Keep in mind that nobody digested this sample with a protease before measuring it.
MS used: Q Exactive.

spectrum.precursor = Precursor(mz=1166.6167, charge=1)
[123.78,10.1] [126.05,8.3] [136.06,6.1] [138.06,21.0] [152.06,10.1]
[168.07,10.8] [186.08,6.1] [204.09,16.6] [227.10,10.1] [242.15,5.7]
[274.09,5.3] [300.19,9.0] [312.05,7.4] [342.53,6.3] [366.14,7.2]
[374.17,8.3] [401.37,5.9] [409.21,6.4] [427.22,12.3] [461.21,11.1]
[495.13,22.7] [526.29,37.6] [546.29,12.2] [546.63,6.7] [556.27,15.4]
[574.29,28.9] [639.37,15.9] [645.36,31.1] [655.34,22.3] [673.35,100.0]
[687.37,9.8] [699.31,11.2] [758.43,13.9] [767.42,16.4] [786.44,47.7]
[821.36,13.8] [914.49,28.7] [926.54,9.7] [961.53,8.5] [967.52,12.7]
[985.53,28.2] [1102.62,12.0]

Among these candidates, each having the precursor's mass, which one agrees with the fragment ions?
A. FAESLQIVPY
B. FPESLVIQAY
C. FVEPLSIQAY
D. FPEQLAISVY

B
Matched b and y ions per candidate: 1 for A, 7 for B, 4 for C and 2 for D.

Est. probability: 99%
Ions assigned:
- 374.17: b3 +FPE
- 461.21: b4 +S
- 574.29: b5 +L
- 673.35: b6 +V
- 786.44: b7 +I
- 914.49: b8 +Q
- 985.53: b9 +A
- 556.27: b5-H2O
- 655.34: b6-H2O
- 967.52: b9-H2O
- 546.29: a5
- 645.36: a6
- 227.10: internal PE
- 242.15: internal IQ
- 300.19: internal SLV
- 427.22: internal PESL
- 526.29: internal PESLV
- 639.37: internal PESLVI